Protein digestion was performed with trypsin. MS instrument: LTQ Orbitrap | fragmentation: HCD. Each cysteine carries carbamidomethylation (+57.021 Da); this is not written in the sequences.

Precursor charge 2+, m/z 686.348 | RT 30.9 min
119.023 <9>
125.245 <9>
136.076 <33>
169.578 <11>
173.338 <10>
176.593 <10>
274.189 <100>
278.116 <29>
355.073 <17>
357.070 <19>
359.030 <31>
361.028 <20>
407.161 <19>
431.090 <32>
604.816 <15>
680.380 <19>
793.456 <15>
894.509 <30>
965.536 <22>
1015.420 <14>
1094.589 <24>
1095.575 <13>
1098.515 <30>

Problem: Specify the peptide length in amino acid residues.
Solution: Residues: 11.

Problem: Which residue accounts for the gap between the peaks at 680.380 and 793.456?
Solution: Observed difference: 113.076. Matching residue: leucine or isoleucine (L/I). Residue mass: 113.084.

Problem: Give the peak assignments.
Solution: [(274.19, "y2"), (136.08, "immonium Y"), (894.51, "y7"), (1098.52, "b9"), (278.12, "b2"), (1094.59, "y9"), (965.54, "y8"), (407.16, "b3"), (680.38, "y5"), (604.82, "y10 2+"), (793.46, "y6")]

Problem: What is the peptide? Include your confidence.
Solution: YNEATLYKDVR
Estimated confidence: 99%
Other candidates: none found

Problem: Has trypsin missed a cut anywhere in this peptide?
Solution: The sequence shows 1: after K8.

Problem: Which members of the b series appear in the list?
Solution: b2, b3 and b9.